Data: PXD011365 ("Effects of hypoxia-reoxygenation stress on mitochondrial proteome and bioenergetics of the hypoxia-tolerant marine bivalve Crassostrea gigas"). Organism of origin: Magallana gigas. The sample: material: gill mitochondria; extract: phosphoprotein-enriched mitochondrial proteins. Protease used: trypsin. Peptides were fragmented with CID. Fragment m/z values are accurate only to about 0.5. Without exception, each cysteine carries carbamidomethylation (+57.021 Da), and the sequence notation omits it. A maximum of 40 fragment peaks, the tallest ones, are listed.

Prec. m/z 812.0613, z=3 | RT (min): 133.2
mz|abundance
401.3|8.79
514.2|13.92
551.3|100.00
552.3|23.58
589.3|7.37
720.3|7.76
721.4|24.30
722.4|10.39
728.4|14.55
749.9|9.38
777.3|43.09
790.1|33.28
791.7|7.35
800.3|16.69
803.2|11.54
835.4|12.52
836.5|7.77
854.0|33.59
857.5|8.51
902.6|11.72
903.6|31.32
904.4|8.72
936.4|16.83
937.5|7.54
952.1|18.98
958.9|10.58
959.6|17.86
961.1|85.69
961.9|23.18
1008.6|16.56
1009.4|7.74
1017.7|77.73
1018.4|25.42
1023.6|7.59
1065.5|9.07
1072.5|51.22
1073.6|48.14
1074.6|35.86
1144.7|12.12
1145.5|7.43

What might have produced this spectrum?
SSLLLDVKPWDDETDMAELEK
Certainty: very strong
Other possibilities: none

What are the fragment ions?
401.3: b(4), 514.2: b(5), 589.3: y(5), 720.3: y(6), 728.4: b(7), 749.9: b(13)^2, 790.1: y(13)^2, 800.3: b(14)^2, 835.4: y(7), 836.5: y(7)+i, 854.0: y(14)^2, 903.6: y(15)^2, 936.4: y(8), 937.5: y(8)+i, 952.1: y(16)-18^2, 958.9: b(17)^2, 961.1: y(16)^2, 1008.6: y(17)-18^2, 1017.7: y(17)^2, 1023.6: b(18)^2, 1065.5: y(9), 1144.7: b(20)^2

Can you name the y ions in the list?
y5, y6, y7, y8, y9, y13, y14, y15, y16 and y17.

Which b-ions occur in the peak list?
b4, b5, b7, b13, b14, b17, b18 and b20.